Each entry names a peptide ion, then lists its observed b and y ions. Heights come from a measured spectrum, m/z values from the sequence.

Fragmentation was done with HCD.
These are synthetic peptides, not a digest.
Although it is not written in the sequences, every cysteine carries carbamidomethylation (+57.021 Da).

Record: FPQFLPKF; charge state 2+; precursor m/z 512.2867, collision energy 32
166.09 999 y1
245.13 80 b2
294.18 130 y2
373.19 470 b3
391.23 559 y3
438.75 420 y7++
504.32 110 y4
520.26 110 b4
633.34 120 b5
651.39 210 y5
779.45 160 y6
876.50 160 y7

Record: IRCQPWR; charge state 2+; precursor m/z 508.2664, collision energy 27
175.12 999 y1
270.19 160 b2
279.64 50 b4++
328.17 110 b5++
421.21 180 b6++
430.22 160 b3
451.72 100 y6++
458.25 420 y3
558.28 709 b4
586.31 180 y4
655.33 40 b5
746.34 829 y5
841.41 829 b6

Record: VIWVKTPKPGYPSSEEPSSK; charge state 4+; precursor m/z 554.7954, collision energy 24
147.11 60 y1
209.62 240 y4++
213.16 629 b2
234.14 80 y2
321.18 80 y3
338.66 30 y6++
382.18 190 y7++
399.24 200 b3
418.23 999 y4
423.92 30 b11+++
456.27 110 b12+++
474.22 280 y9++
485.28 50 b13+++
497.24 70 y14+++
498.31 120 b4
514.29 10 b14+++
547.27 370 y5
555.75 50 y10++
573.62 20 y16+++
626.40 20 b5
635.37 270 b11++
668.67 370 y18+++
676.31 370 y6
706.37 40 y19+++
727.41 170 b13++
763.35 609 y7
770.93 80 b14++
835.45 240 b15++
850.38 210 y8
859.93 40 y16++
899.97 70 b16++
947.43 30 y9

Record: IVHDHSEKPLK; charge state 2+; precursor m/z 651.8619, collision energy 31
147.11 170 y1
213.16 70 b2
260.20 60 y2
350.22 420 b3
351.21 50 y6++
357.25 509 y3
465.25 210 b4
473.74 70 b8++
485.34 170 y4
522.27 50 b9++
545.79 999 y9++
578.81 120 b10++
595.32 160 y10++
602.30 100 b5
701.42 180 y6
818.38 110 b7
838.48 430 y7
946.47 160 b8
953.51 460 y8
1090.56 190 y9

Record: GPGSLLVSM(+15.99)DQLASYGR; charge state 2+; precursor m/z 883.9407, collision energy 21
232.14 105 y2
395.20 105 y3
412.22 158 b5
482.24 210 y4
525.30 210 b6
553.27 158 y5
624.37 473 b7
666.36 53 y6
678.33 53 y12++
711.40 53 b8
855.43 53 y16++
909.44 158 y8
973.47 53 b10
1056.48 158 y9
1101.52 105 b11
1143.51 999 y10
1214.61 105 b12
1242.58 526 y11
1285.65 158 b13
1355.66 368 y12
1468.75 105 y13
1535.74 53 b15

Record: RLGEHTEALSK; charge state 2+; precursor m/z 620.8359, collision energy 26
147.11 292 y1
234.14 968 y2
347.23 154 y3
412.21 307 b7++
418.27 292 y4
447.73 999 b8++
456.26 123 b4
504.27 277 b9++
547.78 692 b10++
593.32 138 b5
648.36 123 y6
694.36 123 b6
823.41 430 b7
894.44 277 b8
1007.53 845 b9
1094.56 138 b10